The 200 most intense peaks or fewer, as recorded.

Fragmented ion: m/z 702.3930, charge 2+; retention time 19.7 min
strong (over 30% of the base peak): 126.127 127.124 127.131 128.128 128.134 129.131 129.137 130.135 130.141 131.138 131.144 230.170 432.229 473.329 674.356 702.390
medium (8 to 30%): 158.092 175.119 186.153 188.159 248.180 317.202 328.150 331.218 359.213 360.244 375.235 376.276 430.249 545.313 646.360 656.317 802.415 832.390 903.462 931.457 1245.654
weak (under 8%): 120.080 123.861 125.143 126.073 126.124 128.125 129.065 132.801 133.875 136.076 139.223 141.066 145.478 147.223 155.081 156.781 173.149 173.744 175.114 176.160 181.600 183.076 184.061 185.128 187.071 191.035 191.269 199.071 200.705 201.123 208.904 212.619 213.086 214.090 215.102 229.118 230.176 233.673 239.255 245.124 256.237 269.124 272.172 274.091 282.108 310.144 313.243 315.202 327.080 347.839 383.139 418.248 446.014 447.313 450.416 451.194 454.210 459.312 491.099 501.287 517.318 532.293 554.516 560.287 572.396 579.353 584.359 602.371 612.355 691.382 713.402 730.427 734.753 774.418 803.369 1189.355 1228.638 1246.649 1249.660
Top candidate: (tmt)-SDLEQEPK(tmt), 99%
Modified residues: a TMT 6/10/11-plex tag on the N-terminus and a TMT 6/10/11-plex tag on K8
Calculated monoisotopic mass: 1402.7710 Da
Error: +0.4 ppm
Bond coverage: 7 of 7
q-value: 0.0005
Peak identities: reporter at 126.124, reporter at 126.127, reporter at 127.124, reporter at 127.131, reporter at 128.125, reporter at 128.128, reporter at 128.134, reporter at 129.131, reporter at 129.137, reporter at 130.135, reporter at 130.141, reporter at 131.138, reporter at 131.144, tag ion at 230.170, b1 at 317.202, y1 at 376.276, b2 at 432.229, y2 at 473.329, a3 at 517.318, b3 at 545.313, y3-H2O at 584.359, y3 at 602.371, a4 at 646.360, b4 at 674.356, parent++ at 702.390, y4-NH3 at 713.402, y4 at 730.427, a5 at 774.418, b5 at 802.415, a6 at 903.462, b6 at 931.457

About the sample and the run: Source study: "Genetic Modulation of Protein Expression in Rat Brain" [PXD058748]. The specimen is from Rattus norvegicus. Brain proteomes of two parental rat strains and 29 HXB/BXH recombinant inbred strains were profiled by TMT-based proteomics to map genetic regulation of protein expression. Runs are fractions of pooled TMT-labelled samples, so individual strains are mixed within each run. Sample details: material: whole brain. The protease here was trypsin. Acquisition: HCD on Orbitrap Fusion.